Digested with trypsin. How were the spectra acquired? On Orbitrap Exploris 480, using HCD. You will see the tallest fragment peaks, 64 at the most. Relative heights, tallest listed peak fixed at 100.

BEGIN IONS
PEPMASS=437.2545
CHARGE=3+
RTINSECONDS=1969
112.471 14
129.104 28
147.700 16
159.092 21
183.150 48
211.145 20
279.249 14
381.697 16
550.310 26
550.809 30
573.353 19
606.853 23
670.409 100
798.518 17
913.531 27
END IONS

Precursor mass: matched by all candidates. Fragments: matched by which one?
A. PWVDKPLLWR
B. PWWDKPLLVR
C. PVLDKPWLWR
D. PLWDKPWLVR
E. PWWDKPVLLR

D - PLWDKPWLVR.

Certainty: very strong
Fragment assignments:
  159.09 immonium W
  183.15 a2
  211.15 b2
  550.31 y8++
  550.81 y8++ iso1
  573.35 y4
  606.85 y9++
  670.41 y5
  913.53 y7